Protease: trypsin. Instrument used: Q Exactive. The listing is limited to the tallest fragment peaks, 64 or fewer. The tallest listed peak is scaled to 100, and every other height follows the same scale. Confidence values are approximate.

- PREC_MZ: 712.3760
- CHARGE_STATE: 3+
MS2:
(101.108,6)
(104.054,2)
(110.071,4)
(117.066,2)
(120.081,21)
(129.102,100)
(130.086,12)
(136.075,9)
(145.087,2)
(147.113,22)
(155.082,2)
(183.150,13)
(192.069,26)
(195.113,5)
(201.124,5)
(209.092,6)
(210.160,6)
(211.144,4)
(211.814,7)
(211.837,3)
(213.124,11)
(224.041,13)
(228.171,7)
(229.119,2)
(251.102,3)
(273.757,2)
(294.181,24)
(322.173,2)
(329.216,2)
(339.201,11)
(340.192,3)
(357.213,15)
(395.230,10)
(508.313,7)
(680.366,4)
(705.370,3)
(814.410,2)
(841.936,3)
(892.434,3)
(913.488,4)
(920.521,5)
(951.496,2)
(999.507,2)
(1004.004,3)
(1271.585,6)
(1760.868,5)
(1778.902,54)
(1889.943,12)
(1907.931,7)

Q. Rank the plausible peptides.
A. KVEPGSQFTIRPDGDITFK
Conf.: high, 99%

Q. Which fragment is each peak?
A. 147.113 y1, 294.181 y2, 395.230 y3, 508.313 y4, 680.366 y6, 892.434 y8, 705.370 y12(2+), 1778.902 y16, 1907.931 y17, 1004.004 y18(2+), 228.171 b2, 357.213 b3, 814.410 b15(2+), 129.102 y1-18, 130.086 y1-17, 1760.868 y16-18, 1889.943 y17-18, 210.160 b2-18, 211.144 b2-17, 339.201 b3-18, 340.192 b3-17, 101.108 a1, 329.216 a3, 155.082 int(PG), 201.124 int(VE-28), 229.119 int(VE), 120.081 imm(F)

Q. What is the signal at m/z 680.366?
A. The signal at m/z 680.366 corresponds to y6, namely the last 6 residues (GDITFK), charge 1+.

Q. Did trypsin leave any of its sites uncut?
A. 1 altogether: after K1.

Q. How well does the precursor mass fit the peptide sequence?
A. Compared with the calculated m/z (712.3759), the error amounts to +0.1 ppm.